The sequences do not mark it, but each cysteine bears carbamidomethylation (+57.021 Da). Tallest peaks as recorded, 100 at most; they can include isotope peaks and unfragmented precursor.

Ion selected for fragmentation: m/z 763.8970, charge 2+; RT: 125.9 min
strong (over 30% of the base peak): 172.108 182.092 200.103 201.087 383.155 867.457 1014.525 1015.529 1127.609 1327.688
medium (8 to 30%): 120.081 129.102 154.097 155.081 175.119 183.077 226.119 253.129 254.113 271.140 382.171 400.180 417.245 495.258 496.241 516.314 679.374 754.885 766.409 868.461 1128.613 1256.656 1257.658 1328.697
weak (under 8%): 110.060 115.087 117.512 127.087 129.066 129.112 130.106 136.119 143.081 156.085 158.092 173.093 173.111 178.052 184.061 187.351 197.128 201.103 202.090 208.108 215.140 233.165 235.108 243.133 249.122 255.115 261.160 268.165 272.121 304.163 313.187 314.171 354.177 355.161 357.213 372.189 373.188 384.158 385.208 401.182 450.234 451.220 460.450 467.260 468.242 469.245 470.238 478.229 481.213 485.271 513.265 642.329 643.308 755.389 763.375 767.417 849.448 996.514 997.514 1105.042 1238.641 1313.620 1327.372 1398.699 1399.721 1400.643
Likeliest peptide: QAAEIFTSYVLER (prob. 0.99)
Molecular formula: C69H107N17O22
Calculated mass: 1525.7777 Da
Error: +1.2 ppm
Bonds covered: 11 of 12
Protein match: Enoyl-CoA hydratase/isomerase domain-containing protein (LtaPh_3633800, A0A640KUU3)
Organism: Leishmania tarentolae
Precursor neutral mass: 1525.779 Da
Order not shown by the fragments: Q1-A2
Annotation: 175.119 (y1), 304.163 (y2), 417.245 (y3), 516.314 (y4), 679.374 (y5), 766.409 (y6), 867.457 (y7), 1014.525 (y8), 1127.609 (y9), 1256.656 (y10), 1327.688 (y11), 200.103 (b2), 271.140 (b3), 400.180 (b4), 513.265 (b5), 158.092 (y1-NH3), 849.448 (y7-H2O), 996.514 (y8-H2O), 1238.641 (y10-H2O), 182.092 (b2-H2O), 183.077 (b2-NH3), 253.129 (b3-H2O), 254.113 (b3-NH3), 382.171 (b4-H2O), 383.155 (b4-NH3), 495.258 (b5-H2O), 496.241 (b5-NH3), 642.329 (b6-H2O), 643.308 (b6-NH3), 172.108 (a2), 372.189 (a4), 485.271 (a5), 754.885 (precursor-H2O^2+), 115.087 (int AA-CO), 143.081 (int AA), 173.093 (int AE-CO), 201.087 (int AE), 215.140 (int EI-CO), 233.165 (int IF-CO), 243.133 (int EI), 249.122 (int FT), 261.160 (int IF), 314.171 (int AEI), 385.208 (int AAEI), 451.220 (int TSYV), 120.081 (F immonium), 129.112 (R immonium), 173.111 (a2 isotope), 202.090 (int AE isotope), 255.115 (b3-NH3 isotope), 384.158 (b4-NH3 isotope), 401.182 (b4 isotope), 755.389 (precursor-H2O^2+ isotope), 767.417 (y6 isotope), 868.461 (y7 isotope), 997.514 (y8-H2O isotope), 1015.529 (y8 isotope), 1128.613 (y9 isotope), 1257.658 (y10 isotope), 1328.697 (y11 isotope)

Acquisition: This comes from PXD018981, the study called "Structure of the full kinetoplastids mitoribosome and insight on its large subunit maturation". Organisms in this study: Leishmania tarentolae and Trypanosoma cruzi cruzi. Digestion: trypsin. Acquired on Q Exactive.